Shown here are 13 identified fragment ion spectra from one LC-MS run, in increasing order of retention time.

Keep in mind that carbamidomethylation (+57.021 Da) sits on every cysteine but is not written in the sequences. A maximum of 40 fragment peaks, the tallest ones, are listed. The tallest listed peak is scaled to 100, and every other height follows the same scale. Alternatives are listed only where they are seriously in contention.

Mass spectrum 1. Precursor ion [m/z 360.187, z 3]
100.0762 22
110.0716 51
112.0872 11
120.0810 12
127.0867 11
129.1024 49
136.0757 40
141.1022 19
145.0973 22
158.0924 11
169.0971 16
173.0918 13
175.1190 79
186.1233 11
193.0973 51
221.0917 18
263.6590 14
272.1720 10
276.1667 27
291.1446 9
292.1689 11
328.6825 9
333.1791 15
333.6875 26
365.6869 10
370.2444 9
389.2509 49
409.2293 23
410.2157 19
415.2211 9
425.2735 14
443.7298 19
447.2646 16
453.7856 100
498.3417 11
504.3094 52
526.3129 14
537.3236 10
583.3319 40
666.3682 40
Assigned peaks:
  175.12 y1+
  110.07 H immonium
  389.25 y3+
  136.08 Y immonium
  666.37 y6-CH4SO+
  583.33 y5+
  276.17 y2+
  333.69 y6-CH4SO++
  169.10 b2-NH3+
  263.66 y4++
  526.31 y4+
  292.17 y5++
  186.12 b2+
  112.09 R-NH3 immonium
  158.09 y1-NH3+
  365.69 y6++
Shortlist: {"KGYM(ox)GHLTR": "near certain, 99%"}
Calculated monoisotopic mass: 1077.5389 Da; Species: Homo sapiens; Neutral mass: 1077.539 Da

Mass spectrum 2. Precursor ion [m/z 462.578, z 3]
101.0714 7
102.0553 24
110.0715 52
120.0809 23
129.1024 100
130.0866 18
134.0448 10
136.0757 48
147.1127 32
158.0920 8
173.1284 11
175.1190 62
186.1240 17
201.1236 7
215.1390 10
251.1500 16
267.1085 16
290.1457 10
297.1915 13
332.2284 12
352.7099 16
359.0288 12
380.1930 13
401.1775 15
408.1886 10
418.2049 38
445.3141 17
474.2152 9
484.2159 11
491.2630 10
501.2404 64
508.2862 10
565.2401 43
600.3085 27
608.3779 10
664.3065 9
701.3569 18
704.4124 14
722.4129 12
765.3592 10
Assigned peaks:
  501.24 y4-CH4SO+
  175.12 y1+
  110.07 H immonium
  565.24 y4+
  418.20 y3+
  600.31 y5-CH4SO+
  102.06 E immonium
  701.36 y6-CH4SO+
  352.71 b6-H2O++
  401.18 y3-NH3+
  704.41 b6-H2O+
  380.19 int. LHE
  722.41 b6+
  508.29 b4+
  290.15 y2+
  491.26 b4-NH3+
  765.36 y6+
  664.31 y5+
  158.09 y1-NH3+
  101.07 Q immonium
Shortlist: {"KLHELTVM(ox)QDR": "near certain, 99%"}
Calculated monoisotopic mass: 1384.7133 Da; Species: Homo sapiens; Neutral mass: 1384.712 Da

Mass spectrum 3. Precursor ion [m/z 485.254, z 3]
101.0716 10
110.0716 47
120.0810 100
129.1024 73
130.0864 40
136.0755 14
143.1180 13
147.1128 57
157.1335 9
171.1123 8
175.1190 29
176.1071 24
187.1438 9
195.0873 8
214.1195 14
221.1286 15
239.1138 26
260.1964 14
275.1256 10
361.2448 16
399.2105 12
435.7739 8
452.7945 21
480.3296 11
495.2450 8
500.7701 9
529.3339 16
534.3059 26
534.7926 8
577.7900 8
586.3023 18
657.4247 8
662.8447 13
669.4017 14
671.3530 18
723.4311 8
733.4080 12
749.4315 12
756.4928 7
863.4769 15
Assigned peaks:
  120.08 F immonium
  129.10 y1-H2O+
  147.11 y1+
  110.07 H immonium
  130.09 y1-NH3+
  361.24 y3+
  221.13 a2+
  260.20 y2+
  101.07 Q immonium
  534.79 y9++
Shortlist: {"FTHHQNNTITLK": "very likely, 90%"}
Calculated monoisotopic mass: 1452.7474 Da; Species: Homo sapiens; Neutral mass: 1452.740 Da

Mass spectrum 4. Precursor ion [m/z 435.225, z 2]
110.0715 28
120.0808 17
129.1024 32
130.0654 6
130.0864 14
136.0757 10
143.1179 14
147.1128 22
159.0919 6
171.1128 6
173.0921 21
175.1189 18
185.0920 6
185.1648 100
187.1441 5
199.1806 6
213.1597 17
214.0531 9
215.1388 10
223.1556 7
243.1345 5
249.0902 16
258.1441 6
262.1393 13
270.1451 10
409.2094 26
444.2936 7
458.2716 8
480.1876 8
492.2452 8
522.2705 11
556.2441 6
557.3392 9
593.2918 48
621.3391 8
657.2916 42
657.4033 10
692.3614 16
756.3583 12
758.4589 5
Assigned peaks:
  185.16 a2+
  593.29 y5-CH4SO+
  657.29 y5+
  129.10 y1-H2O+
  409.21 y3+
  147.11 y1+
  213.16 b2+
  120.08 F immonium
  692.36 y6-CH4SO+
  249.09 int. TM(ox)
  130.09 y1-NH3+
  262.14 y2+
  756.36 y6+
  492.25 y4-CH4SO+
  556.24 y4+
Shortlist: {"LVTM(ox)FDK": "near certain, 99%"}
Calculated monoisotopic mass: 868.4364 Da; Species: Homo sapiens; Neutral mass: 868.435 Da

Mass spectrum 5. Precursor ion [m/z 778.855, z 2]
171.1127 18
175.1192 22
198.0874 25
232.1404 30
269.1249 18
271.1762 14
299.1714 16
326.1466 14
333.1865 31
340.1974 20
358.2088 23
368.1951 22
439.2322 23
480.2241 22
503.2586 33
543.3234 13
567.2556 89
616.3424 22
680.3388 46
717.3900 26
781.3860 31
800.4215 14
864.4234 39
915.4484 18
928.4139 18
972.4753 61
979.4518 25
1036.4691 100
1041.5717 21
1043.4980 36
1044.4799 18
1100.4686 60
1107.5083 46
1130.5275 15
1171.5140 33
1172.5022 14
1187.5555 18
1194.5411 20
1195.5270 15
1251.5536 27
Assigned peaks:
  1036.47 y10-CH4SO+
  567.26 y5+
  1100.47 y10+
  1107.51 y11-CH4SO+
  680.34 y6+
  864.42 y8-CH4SO+
  1171.51 y11+
  503.26 y5-CH4SO+
  781.39 y7+
  333.19 y3+
  232.14 y2+
  717.39 y7-CH4SO+
  979.45 y9-CH4SO+
  439.23 b6-H2O+
  480.22 y4+
  616.34 y6-CH4SO+
  175.12 y1+
  368.20 b5-H2O+
  1194.54 y12-CH4SO+
  928.41 y8+
  299.17 b4+
  271.18 a4+
Shortlist: {"AGLGSAGDM(ox)TLSM(ox)TGR": "near certain, 99%"}
Calculated monoisotopic mass: 1555.6970 Da; Species: Homo sapiens; Neutral mass: 1555.695 Da

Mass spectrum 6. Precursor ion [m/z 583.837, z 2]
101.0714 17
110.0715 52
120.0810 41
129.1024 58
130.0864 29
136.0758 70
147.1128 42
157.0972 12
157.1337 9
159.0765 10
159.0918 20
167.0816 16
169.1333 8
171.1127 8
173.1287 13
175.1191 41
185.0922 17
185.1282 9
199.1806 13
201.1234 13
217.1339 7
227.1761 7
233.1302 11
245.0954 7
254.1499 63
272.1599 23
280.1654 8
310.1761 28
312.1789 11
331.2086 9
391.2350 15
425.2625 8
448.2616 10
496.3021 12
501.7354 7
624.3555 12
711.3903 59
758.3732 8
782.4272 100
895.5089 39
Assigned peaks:
  782.43 y7+
  254.15 b3-H2O+
  711.39 y6+
  110.07 H immonium
  175.12 y1+
  895.51 y8+
  272.16 b3+
  101.07 Q immonium
  173.13 int. SL-CO
  199.18 int. LL-CO
  201.12 int. SL
  496.30 y4+
  624.36 y5+
  312.18 y2+
  159.08 b2+
  448.26 y8++
  157.13 int. LA-CO
  185.13 int. LA
  425.26 y3+
  227.18 int. LL
Shortlist: {"ASLLASQALHR": "near certain, 99%"}
Calculated monoisotopic mass: 1165.6568 Da; Species: Homo sapiens; Neutral mass: 1165.659 Da

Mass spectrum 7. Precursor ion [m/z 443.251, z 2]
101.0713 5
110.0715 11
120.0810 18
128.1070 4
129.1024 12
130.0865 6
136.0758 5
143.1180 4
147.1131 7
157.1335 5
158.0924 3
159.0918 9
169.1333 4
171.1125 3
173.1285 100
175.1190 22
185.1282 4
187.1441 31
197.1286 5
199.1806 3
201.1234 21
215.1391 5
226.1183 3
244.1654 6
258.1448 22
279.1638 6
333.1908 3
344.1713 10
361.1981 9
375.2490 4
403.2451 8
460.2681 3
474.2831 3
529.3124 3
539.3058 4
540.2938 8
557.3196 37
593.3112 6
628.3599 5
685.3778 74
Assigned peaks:
  173.13 a2+
  685.38 y6+
  557.32 y4+
  175.12 y1+
  258.14 b3+
  201.12 b2+
  344.17 y2-NH3+
  361.20 y2+
  159.09 W immonium
  540.29 y4-NH3+
  279.16 y4++
  628.36 y5+
  197.13 int. PV
  169.13 int. PV-CO
  539.31 y4-H2O+
  143.12 int. LG-CO
  226.12 int. GAP
  171.11 int. LG
  158.09 y1-NH3+
  460.27 y3+
Shortlist: {"SLGAPVWR": "near certain, 99%"}
Calculated monoisotopic mass: 884.4868 Da; Species: Homo sapiens; Neutral mass: 884.487 Da

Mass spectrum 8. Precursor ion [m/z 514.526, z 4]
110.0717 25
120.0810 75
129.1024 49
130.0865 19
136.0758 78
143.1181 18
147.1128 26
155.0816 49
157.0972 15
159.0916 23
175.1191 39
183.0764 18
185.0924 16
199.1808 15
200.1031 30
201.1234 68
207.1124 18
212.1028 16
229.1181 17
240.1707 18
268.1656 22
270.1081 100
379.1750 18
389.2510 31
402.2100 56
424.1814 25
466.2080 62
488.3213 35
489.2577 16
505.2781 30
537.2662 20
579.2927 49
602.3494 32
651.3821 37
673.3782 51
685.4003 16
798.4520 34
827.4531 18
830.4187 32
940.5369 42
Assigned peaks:
  270.11 int. PGD
  466.21 y4+
  402.21 y4-CH4SO+
  673.38 b6+
  579.29 y5+
  940.54 b9+
  175.12 y1+
  110.07 H immonium
  424.18 int. PGDPG
  268.17 int. PGL
  537.27 int. PGLPGD
  827.45 b8+
  379.18 y3+
  489.26 b4+
  685.40 y7-CH4SO+
Shortlist: {"THIHLAPGLPGDPGIISGM(ox)R": "very likely, 90%"}
Calculated monoisotopic mass: 2054.0731 Da; Species: Homo sapiens; Neutral mass: 2054.075 Da

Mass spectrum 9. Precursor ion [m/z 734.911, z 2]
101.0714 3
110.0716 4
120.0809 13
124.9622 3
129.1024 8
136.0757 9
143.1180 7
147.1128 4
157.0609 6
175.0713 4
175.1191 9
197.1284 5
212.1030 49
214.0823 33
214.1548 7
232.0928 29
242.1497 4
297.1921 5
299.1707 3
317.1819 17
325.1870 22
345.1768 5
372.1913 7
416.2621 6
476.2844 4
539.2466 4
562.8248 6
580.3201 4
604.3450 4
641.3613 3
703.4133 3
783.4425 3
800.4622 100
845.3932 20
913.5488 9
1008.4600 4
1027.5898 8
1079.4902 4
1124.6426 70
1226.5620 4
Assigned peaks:
  800.46 y7+
  1124.64 y10+
  212.10 int. PN
  214.08 b3-H2O+
  232.09 b3+
  325.19 int. LPN
  317.18 a4+
  175.12 y1+
  913.55 y8+
  1027.59 y9+
  157.06 b2-H2O+
  562.82 y10++
  345.18 b4+
  197.13 int. PV
  175.07 b2+
  476.28 y4+
  539.25 b6-NH3+
  604.35 y5+
  783.44 y7-NH3+
  101.07 Q immonium
  703.41 y6+
Shortlist: {"SSGLPNIPVQTISR": "near certain, 99%"}
Calculated monoisotopic mass: 1467.8045 Da; Species: Homo sapiens; Neutral mass: 1467.807 Da

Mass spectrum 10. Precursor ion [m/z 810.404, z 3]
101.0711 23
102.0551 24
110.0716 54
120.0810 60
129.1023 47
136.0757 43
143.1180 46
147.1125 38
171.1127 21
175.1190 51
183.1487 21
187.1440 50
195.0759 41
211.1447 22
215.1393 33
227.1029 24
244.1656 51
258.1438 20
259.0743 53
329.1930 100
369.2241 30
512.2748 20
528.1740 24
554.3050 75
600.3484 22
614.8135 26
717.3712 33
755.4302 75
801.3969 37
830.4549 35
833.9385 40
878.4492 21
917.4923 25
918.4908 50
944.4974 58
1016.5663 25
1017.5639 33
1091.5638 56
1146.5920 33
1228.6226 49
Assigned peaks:
  329.19 y3+
  554.31 y5+
  120.08 F immonium
  944.50 y8+
  1091.56 y9+
  110.07 H immonium
  259.07 b2-NH3+
  175.12 y1+
  1228.62 y10+
  143.12 int. GL-CO
  136.08 Y immonium
  833.94 y14++
  830.45 y7+
  717.37 y6+
  614.81 y10++
  227.10 int. PE
  102.06 E immonium
  101.07 a1+
  171.11 int. GL
  258.14 int. GLS
Shortlist: {"QM(ox)ETGLSPEIVHFNLYPQPGR": "very likely, 90%"}
Calculated monoisotopic mass: 2428.1845 Da; Species: Homo sapiens; Neutral mass: 2428.190 Da

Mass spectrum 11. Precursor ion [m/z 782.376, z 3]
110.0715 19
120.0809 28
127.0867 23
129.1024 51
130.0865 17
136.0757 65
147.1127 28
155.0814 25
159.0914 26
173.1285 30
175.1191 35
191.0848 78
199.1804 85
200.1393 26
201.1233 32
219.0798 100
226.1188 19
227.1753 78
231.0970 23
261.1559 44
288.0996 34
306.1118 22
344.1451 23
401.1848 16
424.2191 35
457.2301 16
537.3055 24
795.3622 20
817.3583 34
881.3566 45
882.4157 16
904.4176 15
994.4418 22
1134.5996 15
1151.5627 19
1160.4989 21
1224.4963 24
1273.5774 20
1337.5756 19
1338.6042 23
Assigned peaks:
  219.08 b2+
  199.18 int. IL-CO
  227.18 int. IL
  191.08 a2+
  136.08 Y immonium
  129.10 y1-H2O+
  261.16 y2+
  424.22 y3+
  288.10 b3-H2O+
  201.12 int. SI
  173.13 int. SI-CO
  120.08 F immonium
  147.11 y1+
  155.08 b2-CH4SO+
  537.31 y4+
  306.11 b3+
  110.07 H immonium
  130.09 y1-NH3+
  401.18 b4-H2O+
  1134.60 y9+
Shortlist: {"M(ox)ASIYSEEGNIEHAFILYNK": "very likely, 90%"}
Calculated monoisotopic mass: 2344.1045 Da; Species: Homo sapiens; Neutral mass: 2344.106 Da

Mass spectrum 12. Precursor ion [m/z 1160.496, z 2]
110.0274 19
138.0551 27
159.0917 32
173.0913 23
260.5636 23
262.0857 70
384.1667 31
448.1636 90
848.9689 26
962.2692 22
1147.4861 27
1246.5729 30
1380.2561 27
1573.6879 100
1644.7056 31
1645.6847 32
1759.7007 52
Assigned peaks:
  1573.69 y13+
  448.16 b3+
  262.09 b2+
  159.09 W immonium
  384.17 b3-CH4SO+
  1644.71 y14+
  1246.57 y10+
  1147.49 y9+
  173.09 int. AT
Shortlist: {"M(ox)NWIDAPDDVFYMATEETR": "very likely, 90%"}
Calculated monoisotopic mass: 2318.9824 Da; Species: Homo sapiens; Neutral mass: 2318.977 Da

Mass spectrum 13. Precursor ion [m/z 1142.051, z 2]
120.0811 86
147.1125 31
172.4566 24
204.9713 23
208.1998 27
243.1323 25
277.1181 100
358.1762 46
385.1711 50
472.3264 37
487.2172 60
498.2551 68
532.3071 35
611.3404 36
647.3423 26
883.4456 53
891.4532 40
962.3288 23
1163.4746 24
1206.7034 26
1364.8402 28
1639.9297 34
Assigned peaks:
  120.08 F immonium
  487.22 b4+
  358.18 b3+
  891.45 y7+
  532.31 y4+
  147.11 y1+
  647.34 y5+
Shortlist: {"(pyro)-QVFEISSGEGFLDMIDKEQK": "very likely, 90%"}
Calculated monoisotopic mass: 2282.0777 Da; Species: Homo sapiens; Neutral mass: 2282.087 Da

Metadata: Species sampled: Homo sapiens. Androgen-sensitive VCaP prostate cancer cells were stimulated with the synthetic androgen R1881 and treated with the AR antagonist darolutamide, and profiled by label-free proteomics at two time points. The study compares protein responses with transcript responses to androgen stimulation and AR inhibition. Experimental condition: strain: VCaP; material: prostate cancer cell line. The protein sample was treated with trypsin for digestion. MS instrument: Q Exactive Plus | fragmentation: HCD.